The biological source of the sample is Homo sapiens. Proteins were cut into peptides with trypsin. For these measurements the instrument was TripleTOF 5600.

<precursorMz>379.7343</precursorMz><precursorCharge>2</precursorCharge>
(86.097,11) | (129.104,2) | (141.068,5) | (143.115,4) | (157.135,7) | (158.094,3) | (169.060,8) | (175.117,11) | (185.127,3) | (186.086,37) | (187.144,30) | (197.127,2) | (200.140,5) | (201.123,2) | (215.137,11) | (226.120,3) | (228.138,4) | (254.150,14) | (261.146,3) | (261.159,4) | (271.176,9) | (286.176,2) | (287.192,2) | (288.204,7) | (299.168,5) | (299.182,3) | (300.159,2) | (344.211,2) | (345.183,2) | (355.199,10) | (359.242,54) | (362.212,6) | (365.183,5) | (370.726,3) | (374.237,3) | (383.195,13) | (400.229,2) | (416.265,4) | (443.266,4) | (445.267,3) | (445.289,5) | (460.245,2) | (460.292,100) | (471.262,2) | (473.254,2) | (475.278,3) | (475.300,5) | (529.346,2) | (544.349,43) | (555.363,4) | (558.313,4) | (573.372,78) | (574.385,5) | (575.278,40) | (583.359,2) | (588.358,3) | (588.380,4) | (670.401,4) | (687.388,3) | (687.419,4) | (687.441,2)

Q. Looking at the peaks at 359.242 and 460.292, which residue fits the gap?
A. A gap of 101.050 fits threonine (T), residue mass 101.048.

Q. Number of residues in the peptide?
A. Peptide length = 7 residues.

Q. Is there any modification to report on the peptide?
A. None to report.

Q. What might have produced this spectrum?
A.
1. AARTALR | fairly high, 95%

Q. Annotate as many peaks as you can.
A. [(86.10, "imm L/I"), (158.09, "y1-NH3"), (175.12, "y1"), (271.18, "y2-NH3"), (286.18, "int TAL"), (288.20, "y2"), (299.18, "b3"), (344.21, "y6^2"), (359.24, "y3"), (370.73, "parent-H2O^2"), (400.23, "b4"), (443.27, "y4-NH3"), (460.29, "y4"), (471.26, "b5"), (670.40, "y6-NH3"), (687.42, "y6")]